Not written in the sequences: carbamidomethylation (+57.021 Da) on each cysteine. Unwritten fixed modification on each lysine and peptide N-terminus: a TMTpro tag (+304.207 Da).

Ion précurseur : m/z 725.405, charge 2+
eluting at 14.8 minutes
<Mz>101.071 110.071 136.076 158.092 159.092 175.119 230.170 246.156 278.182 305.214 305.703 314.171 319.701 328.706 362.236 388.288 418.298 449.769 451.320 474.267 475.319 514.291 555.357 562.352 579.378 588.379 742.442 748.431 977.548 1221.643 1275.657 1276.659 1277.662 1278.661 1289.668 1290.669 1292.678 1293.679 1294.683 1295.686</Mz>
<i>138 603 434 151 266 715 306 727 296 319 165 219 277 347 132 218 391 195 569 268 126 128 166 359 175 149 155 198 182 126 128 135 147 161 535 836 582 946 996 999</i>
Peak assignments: y1 (175.12) | y2 (246.16) | y4 (474.27) | b1 (362.24) | b2 (475.32) | b3 (562.35) | b4 (748.43) | y1-NH3 (158.09) | immonium W (159.09) | intact tag (305.21)
Best hit: GISWVEVEAR
Probability: 99%
Modifications: only the fixed ones; Explained intensity: 23%; Bonds covered: 7 of 9; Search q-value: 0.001; Protein match: Transcription termination factor 1 (Ttf1, Q62187); Position in protein: 692-701; Organism: Mus musculus; Observed mass: 1448.795 Da

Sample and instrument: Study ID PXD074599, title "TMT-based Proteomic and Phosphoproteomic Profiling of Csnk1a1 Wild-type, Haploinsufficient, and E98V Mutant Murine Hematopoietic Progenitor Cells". Organism of origin: Mus musculus. Sample details: material: hematopoietic progenitor cells; extract: total proteome; mixed genotypes: Csnk1a1 wild type, heterozygous floxed, haploinsufficient, E98V mutant; fraction: 28. Digested with trypsin. Precursors were fragmented using HCD; instrument: Orbitrap Exploris 480.